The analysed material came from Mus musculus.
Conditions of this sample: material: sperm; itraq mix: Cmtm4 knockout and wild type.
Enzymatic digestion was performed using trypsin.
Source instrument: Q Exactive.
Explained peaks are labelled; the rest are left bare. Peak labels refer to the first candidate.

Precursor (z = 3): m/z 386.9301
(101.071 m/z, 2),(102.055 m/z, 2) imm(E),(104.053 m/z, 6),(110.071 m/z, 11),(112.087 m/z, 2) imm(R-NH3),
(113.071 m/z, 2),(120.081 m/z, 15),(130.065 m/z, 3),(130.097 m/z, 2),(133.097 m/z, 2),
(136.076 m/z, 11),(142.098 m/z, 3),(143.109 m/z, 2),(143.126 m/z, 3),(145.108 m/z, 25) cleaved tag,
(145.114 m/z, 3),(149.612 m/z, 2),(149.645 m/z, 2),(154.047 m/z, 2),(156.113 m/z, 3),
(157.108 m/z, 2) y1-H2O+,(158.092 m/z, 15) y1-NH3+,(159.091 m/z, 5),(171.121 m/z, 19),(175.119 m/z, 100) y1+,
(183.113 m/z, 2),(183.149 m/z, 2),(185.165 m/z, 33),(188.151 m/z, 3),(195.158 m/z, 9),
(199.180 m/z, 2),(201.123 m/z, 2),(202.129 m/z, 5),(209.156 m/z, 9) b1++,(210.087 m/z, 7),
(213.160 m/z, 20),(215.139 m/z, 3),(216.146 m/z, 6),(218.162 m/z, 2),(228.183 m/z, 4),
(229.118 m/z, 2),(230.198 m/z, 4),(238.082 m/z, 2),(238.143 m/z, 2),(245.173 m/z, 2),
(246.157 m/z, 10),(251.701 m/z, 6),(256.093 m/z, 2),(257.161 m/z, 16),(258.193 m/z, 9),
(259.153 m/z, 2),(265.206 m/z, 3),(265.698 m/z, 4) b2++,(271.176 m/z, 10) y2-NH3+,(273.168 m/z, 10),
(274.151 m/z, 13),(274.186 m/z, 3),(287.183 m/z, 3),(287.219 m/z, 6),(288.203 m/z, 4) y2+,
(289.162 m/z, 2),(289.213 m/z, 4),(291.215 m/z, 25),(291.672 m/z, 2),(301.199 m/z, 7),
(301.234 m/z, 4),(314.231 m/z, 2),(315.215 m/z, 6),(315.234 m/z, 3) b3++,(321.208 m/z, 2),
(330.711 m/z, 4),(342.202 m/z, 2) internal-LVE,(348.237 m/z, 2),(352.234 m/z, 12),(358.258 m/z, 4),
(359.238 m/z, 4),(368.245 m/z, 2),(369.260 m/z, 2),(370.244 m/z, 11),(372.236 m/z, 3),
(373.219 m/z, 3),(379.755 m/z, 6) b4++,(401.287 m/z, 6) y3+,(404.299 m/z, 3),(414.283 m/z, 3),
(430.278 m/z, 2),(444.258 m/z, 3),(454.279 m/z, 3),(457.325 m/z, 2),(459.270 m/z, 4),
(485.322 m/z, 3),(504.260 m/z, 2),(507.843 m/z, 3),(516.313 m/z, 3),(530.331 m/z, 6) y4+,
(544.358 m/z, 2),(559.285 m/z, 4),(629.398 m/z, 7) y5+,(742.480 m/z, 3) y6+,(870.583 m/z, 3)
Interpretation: (itraq4)-K(itraq4)LVELLR (very likely, 85%) / (itraq4)-K(itraq4)LVEILR (long shot, 15%)
Modifications: an iTRAQ 4-plex tag on the N-terminus and an iTRAQ 4-plex tag on K1 | Formula: C48[13C]6H99N13[15N]2O12 | Calculated mass: 1157.7740 Da | Intensity explained: 32% | Cleavages seen: 6 of 6 | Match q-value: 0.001 | Measured neutral mass: 1157.768 Da